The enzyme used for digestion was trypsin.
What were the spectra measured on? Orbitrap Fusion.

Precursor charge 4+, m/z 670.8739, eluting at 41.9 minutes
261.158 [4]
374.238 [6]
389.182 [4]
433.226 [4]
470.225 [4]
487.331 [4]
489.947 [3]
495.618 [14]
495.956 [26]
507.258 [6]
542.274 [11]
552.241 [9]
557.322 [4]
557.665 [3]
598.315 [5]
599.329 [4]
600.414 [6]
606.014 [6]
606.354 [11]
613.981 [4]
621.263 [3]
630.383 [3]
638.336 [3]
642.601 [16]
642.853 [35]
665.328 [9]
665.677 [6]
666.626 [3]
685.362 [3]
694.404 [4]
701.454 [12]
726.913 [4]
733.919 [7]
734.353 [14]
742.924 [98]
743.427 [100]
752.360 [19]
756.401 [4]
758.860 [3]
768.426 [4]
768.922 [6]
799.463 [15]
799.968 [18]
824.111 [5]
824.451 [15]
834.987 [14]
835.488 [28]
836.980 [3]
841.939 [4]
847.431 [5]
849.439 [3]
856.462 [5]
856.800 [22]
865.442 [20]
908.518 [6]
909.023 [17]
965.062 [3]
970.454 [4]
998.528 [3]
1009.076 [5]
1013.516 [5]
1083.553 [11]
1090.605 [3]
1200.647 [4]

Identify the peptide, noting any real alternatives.
IPAGYYSLFAIPEKDKWTIIINK (near certain)

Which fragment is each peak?
y12++ iso1 at 743.43, y12++ at 742.92, y22++++ iso1 at 642.85, y14++ iso1 at 835.49, b8 at 865.44, b7 at 752.36, y13++ iso1 at 799.97, y22++++ at 642.60, y13++ at 799.46, y12+++ at 495.62, y14++ at 834.99, b7-H2O at 734.35, y6 at 701.45, b10 at 1083.55, y15+++ iso1 at 606.35, b6 at 665.33, internal-PAGYY at 552.24, y12-H2O++ at 733.92, y5 at 600.41, y15+++ at 606.01, y15++ at 908.52, y3 at 374.24, y22+++ at 856.46, internal-PEKDK at 598.32, y21+++ at 824.11, b8-H2O at 847.43, internal-PEKD at 470.23, y4 at 487.33, internal-PAGY at 389.18, y2 at 261.16, y9-NH3++ at 557.32, y11++ at 694.40, p-NH3++++ at 666.63, y16++ at 965.06